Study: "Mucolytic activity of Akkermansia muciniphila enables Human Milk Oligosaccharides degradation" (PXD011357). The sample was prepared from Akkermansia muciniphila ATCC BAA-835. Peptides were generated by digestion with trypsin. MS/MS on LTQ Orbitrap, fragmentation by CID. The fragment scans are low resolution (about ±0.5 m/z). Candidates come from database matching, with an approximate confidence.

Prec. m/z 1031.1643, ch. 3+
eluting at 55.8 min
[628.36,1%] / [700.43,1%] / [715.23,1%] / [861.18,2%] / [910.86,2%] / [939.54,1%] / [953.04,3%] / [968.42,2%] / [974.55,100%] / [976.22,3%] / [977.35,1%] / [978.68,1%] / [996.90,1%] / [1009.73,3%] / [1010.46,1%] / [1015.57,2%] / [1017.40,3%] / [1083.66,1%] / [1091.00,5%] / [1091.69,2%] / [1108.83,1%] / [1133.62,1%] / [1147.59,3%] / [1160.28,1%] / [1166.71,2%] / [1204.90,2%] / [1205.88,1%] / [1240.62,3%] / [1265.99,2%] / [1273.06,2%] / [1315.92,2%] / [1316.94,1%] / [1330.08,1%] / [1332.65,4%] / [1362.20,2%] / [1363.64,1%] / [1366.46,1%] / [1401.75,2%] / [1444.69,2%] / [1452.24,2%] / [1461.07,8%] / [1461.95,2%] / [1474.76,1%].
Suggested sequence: GIPC(cam)AIADIFSQGGEGGKDLAQM(ox)VVEAADR (probable, 90%)
Chemical formula: C130H211N37O46S2
Calculated mass: 3090.4750 Da
Cleavages seen: 7 of 29
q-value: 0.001
Organism: Akkermansia muciniphila
Neutral mass: 3090.471 Da
Stretches of unproven order: G1-I2, P3-C4, A5-I6, A7-D8, F10-V25, E26-A28, D29-R30
Peak identities: 1461.07 -> y28++, 1091.00 -> y21++, 1332.65 -> y26++, 1147.59 -> y22++, 1240.62 -> y24++, 1265.99 -> b25++, 1401.75 -> b28++